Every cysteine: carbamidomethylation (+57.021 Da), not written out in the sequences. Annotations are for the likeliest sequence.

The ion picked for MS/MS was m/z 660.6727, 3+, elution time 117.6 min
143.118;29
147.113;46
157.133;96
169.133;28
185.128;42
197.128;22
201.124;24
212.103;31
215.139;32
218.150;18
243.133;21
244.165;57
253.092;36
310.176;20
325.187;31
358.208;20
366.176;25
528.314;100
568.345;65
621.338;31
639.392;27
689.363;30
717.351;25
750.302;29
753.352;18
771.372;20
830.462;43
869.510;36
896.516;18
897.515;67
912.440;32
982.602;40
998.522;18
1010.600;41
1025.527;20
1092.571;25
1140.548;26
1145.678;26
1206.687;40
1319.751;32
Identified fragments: 147.113 y1, 218.150 y2, 528.314 y5, 912.440 y9, 1025.527 y10, 1140.548 y11, 185.128 b2, 201.124 y2-NH3, 157.133 a2, 366.176 internal IHD
Candidate peptides:
1) ALEIYIHDLGPDDPNVAK - 90%
Modified residues: none
Elemental formula: C89H138N22O29
Share of listed intensity explained: 31%
Backbone bonds with an ion: 7 of 17

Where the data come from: Organism(s): Schistosoma mansoni. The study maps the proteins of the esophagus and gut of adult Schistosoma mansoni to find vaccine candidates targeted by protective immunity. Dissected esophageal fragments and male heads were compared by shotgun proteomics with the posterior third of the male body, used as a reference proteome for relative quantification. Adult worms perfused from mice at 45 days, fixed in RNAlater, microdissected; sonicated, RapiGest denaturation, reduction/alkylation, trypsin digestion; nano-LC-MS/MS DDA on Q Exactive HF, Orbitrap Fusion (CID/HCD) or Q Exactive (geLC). The sample: material: male posterior third (back end); time: adult, 45 days after mouse infection; sex: male. Peptides were produced with trypsin as the protease.